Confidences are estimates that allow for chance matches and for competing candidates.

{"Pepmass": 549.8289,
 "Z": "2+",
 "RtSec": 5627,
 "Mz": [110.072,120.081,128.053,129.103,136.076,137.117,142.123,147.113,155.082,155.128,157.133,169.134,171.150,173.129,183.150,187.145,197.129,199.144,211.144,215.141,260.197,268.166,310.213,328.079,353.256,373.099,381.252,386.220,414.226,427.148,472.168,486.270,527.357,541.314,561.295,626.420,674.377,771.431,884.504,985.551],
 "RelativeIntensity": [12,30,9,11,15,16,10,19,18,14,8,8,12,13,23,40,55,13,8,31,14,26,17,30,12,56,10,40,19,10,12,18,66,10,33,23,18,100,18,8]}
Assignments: 155.128 = y1 | 414.226 = y4 | 561.295 = y5 | 674.377 = y6 | 771.431 = y7 | 386.220 = y7^2 | 884.504 = y8 | 985.551 = y9 | 215.141 = b2 | 137.117 = y1-H2O | 197.129 = b2-H2O | 310.213 = b3-H2O | 187.145 = a2 | 541.314 = parent-NH3^2 | 183.150 = int(LP-CO) | 211.144 = int(LP) | 486.270 = int(PLFGA) | 120.081 = imm(F)
Candidate sequences:
  LTLPLFGAMK[Label:13C(6)15N(2)]: high, 99%
Chemical formula: C46[13C]6H87N9[15N]2O12S
Calculated mass: 1097.6398 Da
Error: +3.1 ppm
Intensity explained: 55%
Cleavages seen: 7 of 9
Organism: Homo sapiens
Measured neutral mass: 1097.643 Da

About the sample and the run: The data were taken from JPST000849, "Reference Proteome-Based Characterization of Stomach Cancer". Sample origin: Homo sapiens. Conditions of this sample: strain: SNU-1; material: cells; health: stomach cancer; fraction: fraction 7. Digestion was done with trypsin. Instrument used: Q Exactive. Fragmentation used: HCD.